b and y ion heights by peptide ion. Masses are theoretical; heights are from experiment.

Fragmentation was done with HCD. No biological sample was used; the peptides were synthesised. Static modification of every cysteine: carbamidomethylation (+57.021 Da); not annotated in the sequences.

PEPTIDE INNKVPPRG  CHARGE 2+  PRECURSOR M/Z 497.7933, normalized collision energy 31
1. 426.25(100.0%) <y4+>
2. 525.31(43.0%) <y5+>
3. 441.25(24.0%) <y8++>
4. 569.34(23.0%) <b5+>
5. 767.45(13.0%) <y7+>
6. 228.13(12.0%) <b2+>
7. 384.23(12.0%) <y7++>
8. 653.41(10.0%) <y6+>
9. 470.27(8.0%) <b4+>
10. 342.18(6.0%) <b3+>
11. 329.19(4.0%) <y3+>

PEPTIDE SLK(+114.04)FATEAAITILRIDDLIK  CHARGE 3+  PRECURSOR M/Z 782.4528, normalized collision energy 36
1. 443.26(100.0%) <b3+>
2. 147.11(62.0%) <y1+>
3. 1199.74(53.0%) <y10+>
4. 952.05(44.0%) <y17++>
5. 878.51(43.0%) <y16++>
6. 1312.82(39.0%) <y11+>
7. 843.00(28.0%) <y15++>
8. 260.20(25.0%) <y2+>
9. 488.31(20.0%) <y4+>
10. 985.60(19.0%) <y8+>
11. 373.28(17.0%) <y3+>
12. 1098.69(17.0%) <y9+>
13. 1454.89(15.0%) <y13+>
14. 201.12(14.0%) <b2+>
15. 792.47(10.0%) <y14++>
16. 872.52(10.0%) <y7+>
17. 590.33(9.0%) <b4+>
18. 727.95(9.0%) <y13++>
19. 692.43(8.0%) <y12++>
20. 1073.12(8.0%) <y18++>

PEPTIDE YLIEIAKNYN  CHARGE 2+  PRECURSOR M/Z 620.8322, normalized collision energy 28
1. 277.15(100.0%) <b2+>
2. 964.51(58.0%) <y8+>
3. 722.38(54.0%) <y6+>
4. 851.43(49.0%) <y7+>
5. 609.30(47.0%) <y5+>
6. 538.26(21.0%) <y4+>
7. 133.06(19.0%) <y1+>
8. 390.24(13.0%) <b3+>
9. 519.28(13.0%) <b4+>
10. 945.54(11.0%) <b8+>
11. 296.12(7.0%) <y2+>
12. 482.76(7.0%) <y8++>
13. 632.37(7.0%) <b5+>

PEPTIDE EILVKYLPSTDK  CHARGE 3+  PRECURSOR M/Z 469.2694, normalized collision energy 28
1. 547.27(100.0%) <y5+>
2. 274.14(48.0%) <y5++>
3. 582.34(23.0%) <y10++>
4. 450.22(19.0%) <y4+>
5. 476.26(16.0%) <y8++>
6. 823.42(11.0%) <y7+>
7. 525.80(8.0%) <y9++>
8. 363.19(7.0%) <y3+>
9. 243.13(6.0%) <b2+>
10. 660.36(5.0%) <y6+>
11. 951.51(5.0%) <y8+>
12. 147.11(4.0%) <y1+>
13. 262.14(4.0%) <y2+>
14. 746.44(3.0%) <b6+>
15. 356.22(2.0%) <b3+>
16. 638.88(2.0%) <y11++>

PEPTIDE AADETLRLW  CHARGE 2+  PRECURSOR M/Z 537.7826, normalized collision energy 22
1. 143.08(100.0%) <b2+>
2. 932.48(100.0%) <y7+>
3. 205.10(96.0%) <y1+>
4. 688.41(89.0%) <y5+>
5. 258.11(66.0%) <b3+>
6. 587.37(66.0%) <y4+>
7. 474.28(59.0%) <y3+>
8. 318.18(54.0%) <y2+>
9. 870.47(53.0%) <b8+>
10. 466.75(39.0%) <y7++>
11. 757.38(38.0%) <b7+>
12. 817.46(38.0%) <y6+>
13. 387.15(37.0%) <b4+>
14. 488.20(23.0%) <b5+>
15. 502.26(20.0%) <y8++>
16. 379.20(15.0%) <b7++>
17. 435.74(9.0%) <b8++>
18. 601.28(7.0%) <b6+>
19. 1003.52(7.0%) <y8+>
20. 409.23(3.0%) <y6++>
21. 344.71(2.0%) <y5++>

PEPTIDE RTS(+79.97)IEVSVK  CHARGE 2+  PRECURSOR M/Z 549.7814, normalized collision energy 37
1. 147.11(100.0%) <y1+>
2. 667.28(53.0%) <b5+>
3. 333.21(33.0%) <y3+>
4. 246.18(32.0%) <y2+>
5. 766.35(29.0%) <b6+>
6. 432.28(19.0%) <y4+>
7. 258.16(15.0%) <b2+>
8. 853.38(11.0%) <b7+>
9. 674.41(6.0%) <y6+>
10. 427.19(5.0%) <b7++>
11. 561.32(4.0%) <y5+>
12. 334.14(3.0%) <b5++>
13. 425.15(3.0%) <b3+>
14. 538.24(3.0%) <b4+>
15. 952.45(3.0%) <b8+>

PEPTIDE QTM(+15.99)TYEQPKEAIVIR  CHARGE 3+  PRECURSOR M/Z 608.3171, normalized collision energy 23
1. 673.38(100.0%) <y11++>
2. 723.90(100.0%) <y12++>
3. 591.85(64.7%) <y10++>
4. 797.42(47.1%) <y13++>
5. 463.30(41.2%) <y8++>
6. 847.94(17.7%) <y14++>
7. 230.11(11.8%) <b2+>
8. 527.32(11.8%) <y9++>
9. 700.44(11.8%) <y6+>
10. 925.58(11.8%) <y8+>

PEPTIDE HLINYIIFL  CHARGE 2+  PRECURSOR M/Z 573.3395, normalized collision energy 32
1. 641.34(100.0%) <b5+>
2. 754.42(90.0%) <b6+>
3. 279.17(62.0%) <y2+>
4. 867.51(31.0%) <b7+>
5. 251.15(24.0%) <b2+>
6. 478.28(19.0%) <b4+>
7. 364.23(17.0%) <b3+>
8. 132.10(13.0%) <y1+>

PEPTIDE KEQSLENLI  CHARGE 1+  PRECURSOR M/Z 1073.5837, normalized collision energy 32
1. 715.36(100.0%) <b6+>
2. 942.49(94.0%) <b8+>
3. 586.32(65.0%) <b5+>
4. 829.41(63.0%) <b7+>
5. 386.20(43.0%) <b3+>
6. 473.24(32.0%) <b4+>
7. 258.14(27.0%) <b2+>
8. 816.45(4.0%) <y7+>

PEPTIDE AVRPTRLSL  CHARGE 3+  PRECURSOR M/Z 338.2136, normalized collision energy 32
1. 471.30(100.0%) <y8++>
2. 341.21(76.0%) <b6++>
3. 686.42(73.0%) <y6+>
4. 421.76(46.0%) <y7++>
5. 132.10(21.0%) <y1+>
6. 219.13(18.0%) <y2+>
7. 327.21(18.0%) <b3+>
8. 441.27(17.0%) <b8++>
9. 171.11(11.0%) <b2+>
10. 589.37(11.0%) <y5+>
11. 343.71(9.0%) <y6++>
12. 397.75(7.0%) <b7++>
13. 488.32(7.0%) <y4+>
14. 525.31(7.0%) <b5+>
15. 164.11(3.0%) <b3++>
16. 332.22(3.0%) <y3+>
17. 794.50(3.0%) <b7+>

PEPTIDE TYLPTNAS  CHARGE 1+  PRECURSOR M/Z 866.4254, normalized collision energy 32
1. 489.23(100.0%) <y5+>
2. 265.12(33.0%) <b2+>
3. 602.31(16.0%) <y6+>
4. 291.13(12.0%) <y3+>
5. 378.20(9.0%) <b3+>
6. 392.18(8.0%) <y4+>

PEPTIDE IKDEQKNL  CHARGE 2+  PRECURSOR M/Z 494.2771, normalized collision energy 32
1. 437.74(100.0%) <y7++>
2. 746.37(84.0%) <y6+>
3. 874.46(55.0%) <y7+>
4. 742.41(28.0%) <b6+>
5. 374.24(26.0%) <y3+>
6. 246.14(23.0%) <y2+>
7. 242.19(21.0%) <b2+>
8. 357.21(21.0%) <b3+>
9. 614.31(19.0%) <b5+>
10. 428.73(18.0%) <b7++>
11. 502.30(10.0%) <y4+>
12. 132.10(9.0%) <y1+>
13. 631.34(9.0%) <y5+>

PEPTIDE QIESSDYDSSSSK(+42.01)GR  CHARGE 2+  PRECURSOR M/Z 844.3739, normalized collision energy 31
1. 750.37(100.0%) <y7+>
2. 1446.60(100.0%) <y13+>
3. 1317.56(93.0%) <y12+>
4. 865.40(90.0%) <y8+>
5. 1028.46(79.0%) <y9+>
6. 1230.52(59.0%) <y11+>
7. 1143.49(54.0%) <y10+>
8. 663.34(35.0%) <y6+>
9. 242.15(29.0%) <b2+>
10. 576.31(24.0%) <y5+>
11. 232.14(19.0%) <y2+>
12. 371.19(18.0%) <b3+>
13. 489.28(17.0%) <y4+>
14. 402.25(11.0%) <y3+>
15. 175.12(5.0%) <y1+>